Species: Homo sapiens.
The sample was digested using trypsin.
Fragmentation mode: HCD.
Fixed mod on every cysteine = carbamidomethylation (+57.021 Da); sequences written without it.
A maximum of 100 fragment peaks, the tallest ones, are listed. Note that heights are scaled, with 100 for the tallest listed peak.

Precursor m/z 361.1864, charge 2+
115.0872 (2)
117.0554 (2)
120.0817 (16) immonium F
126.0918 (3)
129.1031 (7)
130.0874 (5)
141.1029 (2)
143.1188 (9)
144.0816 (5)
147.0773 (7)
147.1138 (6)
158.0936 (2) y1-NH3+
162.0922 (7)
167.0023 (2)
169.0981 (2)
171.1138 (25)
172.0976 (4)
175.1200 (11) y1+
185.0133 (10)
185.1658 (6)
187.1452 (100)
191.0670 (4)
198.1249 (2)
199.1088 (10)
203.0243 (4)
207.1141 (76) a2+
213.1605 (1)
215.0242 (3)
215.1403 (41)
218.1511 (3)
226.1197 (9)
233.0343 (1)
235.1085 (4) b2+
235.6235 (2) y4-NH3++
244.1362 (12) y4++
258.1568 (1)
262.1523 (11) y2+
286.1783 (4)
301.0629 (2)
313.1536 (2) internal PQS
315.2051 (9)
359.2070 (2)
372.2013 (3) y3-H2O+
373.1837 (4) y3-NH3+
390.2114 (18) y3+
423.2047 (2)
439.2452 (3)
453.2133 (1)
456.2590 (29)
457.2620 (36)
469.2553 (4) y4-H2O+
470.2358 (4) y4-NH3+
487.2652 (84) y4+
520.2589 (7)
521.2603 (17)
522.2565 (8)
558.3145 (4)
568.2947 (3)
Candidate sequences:
- SFPQSR 90%
Modifications: none
Molecular formula: C31H48N10O10
Calculated monoisotopic mass: 720.3555 Da
Mass error: +3.8 ppm
Intensity explained: 38%
Cleavages seen: 4 of 5
Organism: Homo sapiens
Precursor neutral mass: 720.358 Da